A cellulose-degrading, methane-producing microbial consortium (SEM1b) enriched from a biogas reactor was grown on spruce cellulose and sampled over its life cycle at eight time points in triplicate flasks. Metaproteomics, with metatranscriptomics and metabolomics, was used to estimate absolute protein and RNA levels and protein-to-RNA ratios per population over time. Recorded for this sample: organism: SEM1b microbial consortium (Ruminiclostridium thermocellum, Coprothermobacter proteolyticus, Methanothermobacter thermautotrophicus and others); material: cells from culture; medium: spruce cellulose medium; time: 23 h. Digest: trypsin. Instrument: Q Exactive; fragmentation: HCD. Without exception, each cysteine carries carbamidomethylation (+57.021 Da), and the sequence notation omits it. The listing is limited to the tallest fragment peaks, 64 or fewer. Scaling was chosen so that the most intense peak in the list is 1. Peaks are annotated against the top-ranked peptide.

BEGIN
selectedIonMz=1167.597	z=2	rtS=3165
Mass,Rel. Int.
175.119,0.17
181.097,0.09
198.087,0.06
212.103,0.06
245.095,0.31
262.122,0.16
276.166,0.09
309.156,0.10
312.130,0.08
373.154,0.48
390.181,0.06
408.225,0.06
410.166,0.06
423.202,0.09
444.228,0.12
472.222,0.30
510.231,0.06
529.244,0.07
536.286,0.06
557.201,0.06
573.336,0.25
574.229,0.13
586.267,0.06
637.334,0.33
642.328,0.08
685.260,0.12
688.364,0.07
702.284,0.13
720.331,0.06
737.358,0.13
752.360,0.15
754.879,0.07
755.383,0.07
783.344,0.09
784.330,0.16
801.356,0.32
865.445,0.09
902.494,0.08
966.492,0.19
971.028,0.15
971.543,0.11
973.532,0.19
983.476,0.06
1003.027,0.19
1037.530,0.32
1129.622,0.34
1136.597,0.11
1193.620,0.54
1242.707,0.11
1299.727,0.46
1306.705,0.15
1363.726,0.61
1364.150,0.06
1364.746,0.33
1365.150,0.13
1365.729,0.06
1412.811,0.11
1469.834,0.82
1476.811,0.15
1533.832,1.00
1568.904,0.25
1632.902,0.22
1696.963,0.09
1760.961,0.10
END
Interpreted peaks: 175.119 (y1); 198.087 (b3-H2O); 212.103 (int NP); 245.095 (int PM[+15.9949]); 276.166 (y2); 312.130 (b4-H2O); 373.154 (int PM[+15.9949]Q); 410.166 (b5-NH3); 423.202 (y3); 472.222 (int PM[+15.9949]QV); 510.231 (b6-CH4SO); 529.244 (int PM[+15.9949]QVG); 536.286 (y4); 557.201 (b6-NH3); 573.336 (y5-CH4SO); 574.229 (b6); 637.334 (y5); 642.328 (int PM[+15.9949]QVGL); 685.260 (b7-NH3); 688.364 (y6-CH4SO); 702.284 (b7); 737.358 (b8-CH4SO); 752.360 (y6); 783.344 (b8-H2O); 784.330 (b8-NH3); 801.356 (b8); 865.445 (y7); 902.494 (y8-CH4SO); 966.492 (y8); 971.028 (y19-CH4SO++); 973.532 (y9-CH4SO); 1003.027 (y19++); 1037.530 (y9); 1129.622 (y11-CH4SO); 1136.597 (y10); 1193.620 (y11); 1242.707 (y12-CH4SO); 1299.727 (y13-CH4SO); 1306.705 (y12); 1363.726 (y13); 1412.811 (y14-CH4SO); 1469.834 (y15-CH4SO); 1476.811 (y14); 1533.832 (y15); 1568.904 (y16-CH4SO); 1632.902 (y16); 1696.963 (y17-CH4SO); 1760.961 (y17)
Putative IDs:
* GGTNPM[+15.9949]QVGLGLGVATIDTLM[+15.9949]TR (confidence 0.99)
Calculated monoisotopic mass: 2333.1719 Da; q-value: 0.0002; Protein: Flagellar hook protein FlgE (Cthe_0474, A3DCN3); Protein positions: 62-84; Order taken from the database: G1-N4, P5-M6